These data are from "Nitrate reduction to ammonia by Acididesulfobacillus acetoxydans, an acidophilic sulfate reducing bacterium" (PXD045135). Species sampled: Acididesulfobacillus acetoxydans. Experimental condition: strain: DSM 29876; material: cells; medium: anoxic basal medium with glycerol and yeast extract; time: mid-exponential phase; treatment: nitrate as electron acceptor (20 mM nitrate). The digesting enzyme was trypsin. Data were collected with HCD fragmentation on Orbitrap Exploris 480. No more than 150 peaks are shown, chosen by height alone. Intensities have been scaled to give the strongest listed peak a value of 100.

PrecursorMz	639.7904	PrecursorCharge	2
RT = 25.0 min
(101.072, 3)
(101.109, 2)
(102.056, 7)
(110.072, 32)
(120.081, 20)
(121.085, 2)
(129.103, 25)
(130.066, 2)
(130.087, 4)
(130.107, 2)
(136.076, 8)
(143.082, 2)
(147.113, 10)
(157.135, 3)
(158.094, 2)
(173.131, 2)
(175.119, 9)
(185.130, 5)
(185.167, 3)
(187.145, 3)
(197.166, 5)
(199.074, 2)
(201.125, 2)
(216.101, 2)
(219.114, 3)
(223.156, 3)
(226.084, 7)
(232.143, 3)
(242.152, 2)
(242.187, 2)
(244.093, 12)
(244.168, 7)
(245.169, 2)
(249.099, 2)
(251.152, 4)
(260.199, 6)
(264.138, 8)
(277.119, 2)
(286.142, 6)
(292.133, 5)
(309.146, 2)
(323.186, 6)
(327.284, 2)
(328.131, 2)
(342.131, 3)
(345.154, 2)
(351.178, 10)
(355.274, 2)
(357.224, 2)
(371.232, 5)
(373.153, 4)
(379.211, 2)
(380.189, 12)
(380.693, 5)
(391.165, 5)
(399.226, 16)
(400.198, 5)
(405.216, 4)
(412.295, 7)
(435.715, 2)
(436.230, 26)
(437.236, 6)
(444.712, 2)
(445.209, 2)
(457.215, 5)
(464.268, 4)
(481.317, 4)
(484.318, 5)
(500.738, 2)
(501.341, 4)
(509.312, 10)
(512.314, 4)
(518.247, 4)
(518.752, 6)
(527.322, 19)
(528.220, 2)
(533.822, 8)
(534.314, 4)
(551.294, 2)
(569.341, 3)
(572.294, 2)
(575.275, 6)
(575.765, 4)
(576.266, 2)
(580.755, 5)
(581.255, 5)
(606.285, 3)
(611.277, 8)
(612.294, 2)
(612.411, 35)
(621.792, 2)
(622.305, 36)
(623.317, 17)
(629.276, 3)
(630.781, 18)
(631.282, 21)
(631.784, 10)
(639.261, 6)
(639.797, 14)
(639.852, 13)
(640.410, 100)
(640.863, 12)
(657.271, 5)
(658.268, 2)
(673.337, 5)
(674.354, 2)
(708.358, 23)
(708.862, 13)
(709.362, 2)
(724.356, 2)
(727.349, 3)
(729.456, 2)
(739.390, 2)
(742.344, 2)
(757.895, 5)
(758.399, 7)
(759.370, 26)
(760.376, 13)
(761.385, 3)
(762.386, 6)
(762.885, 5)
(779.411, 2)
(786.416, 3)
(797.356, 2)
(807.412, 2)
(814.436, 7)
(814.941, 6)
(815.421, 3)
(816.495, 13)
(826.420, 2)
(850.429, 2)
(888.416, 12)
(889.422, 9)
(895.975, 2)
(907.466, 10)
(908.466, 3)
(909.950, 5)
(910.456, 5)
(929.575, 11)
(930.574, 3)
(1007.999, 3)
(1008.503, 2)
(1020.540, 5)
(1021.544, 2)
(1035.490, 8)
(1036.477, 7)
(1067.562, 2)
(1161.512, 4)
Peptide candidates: {"ENFEHWGFGR": "99%"}
PTMs: none | Chemical formula: C59H75N17O16 | Calculated mass: 1277.5578 Da | Intensity explained: 32% | Bond coverage: 9 of 9 | Precursor neutral mass: 1277.566 Da
Fragment assignments: a1+ 102.056, imm H 110.072, imm F 120.081, imm F 13C 121.085, y1-NH3+ 158.094, y1+ 175.119, a2+ 216.101, b2-H2O+ 226.084, y2+ 232.143, b2+ 244.093, b3-H2O+ 373.153, y3+ 379.211, y6++ 380.189, y6++ 13C 380.693, b3+ 391.165, y4+ 436.230, y4+ 13C 437.236, y7++ 444.712, y7++ 13C 445.209, y8++ 518.247, internal NFEH 528.220, y9++ 575.275, y5+ 622.305, parent-H2O++ 630.781, parent-NH3++ 631.282, parent-NH3++ 13C 631.784, b5+ 657.271, y6-NH3+ 742.344, y6+ 759.370, y6+ 13C 760.376, y6+ 13C2 761.385, y7+ 888.416, y7+ 13C 889.422, y8+ 1035.490
Likely also present: AAAHLSLDAGILK [z=2] - b2+ 143.082, y1+ 147.113, y2+ 260.199, b4+ 351.178, y5+ 501.341, b6+ 551.294, y7+ 729.456, b8+ 779.411, b10+ 907.466, y9+ 929.575